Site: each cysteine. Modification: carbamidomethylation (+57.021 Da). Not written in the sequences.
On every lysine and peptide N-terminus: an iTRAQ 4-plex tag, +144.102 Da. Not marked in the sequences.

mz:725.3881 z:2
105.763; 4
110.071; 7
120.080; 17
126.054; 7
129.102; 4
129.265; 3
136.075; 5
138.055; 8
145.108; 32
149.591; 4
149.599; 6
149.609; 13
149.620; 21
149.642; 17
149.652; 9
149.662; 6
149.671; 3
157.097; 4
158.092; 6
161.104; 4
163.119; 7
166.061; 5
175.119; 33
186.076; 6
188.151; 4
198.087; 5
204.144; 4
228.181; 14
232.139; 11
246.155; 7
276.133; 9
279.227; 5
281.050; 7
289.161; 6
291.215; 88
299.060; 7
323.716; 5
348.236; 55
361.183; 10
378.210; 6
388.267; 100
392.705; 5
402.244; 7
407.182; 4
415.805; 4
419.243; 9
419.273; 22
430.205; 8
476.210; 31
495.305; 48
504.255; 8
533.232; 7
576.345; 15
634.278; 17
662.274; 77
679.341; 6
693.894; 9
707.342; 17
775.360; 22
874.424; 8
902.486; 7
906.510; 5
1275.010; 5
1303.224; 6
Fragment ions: 291.22 = y1 +K, 388.27 = y2 +P, 576.35 = y4 +ST, 232.14 = b1 +S, 361.18 = b2 +E, 476.21 = b3 +D, 533.23 = b4 +G, 662.27 = b5 +E, 775.36 = b6 +I, 874.42 = b7 +V, 204.14 = a1, 634.28 = a5, 145.11 = tag ion
Proposed peptide: SEDGEIVSTPK (confident)
Elemental formula: C56[13C]6H104N14[15N]2O23
Bonds covered: 9 of 10
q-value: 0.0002
Protein match: Nuclear pore complex protein Nup160 (Nup160, Q9Z0W3)
Position in protein: 915-925
Neutral mass: 1448.762 Da
Residues whose order the peaks leave open: S8-T9

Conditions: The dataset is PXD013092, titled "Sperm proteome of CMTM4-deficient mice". The material is from Mus musculus. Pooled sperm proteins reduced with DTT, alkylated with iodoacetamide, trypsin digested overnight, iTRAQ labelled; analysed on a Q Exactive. The proteins had been digested by trypsin. The instrument in this experiment was Q Exactive.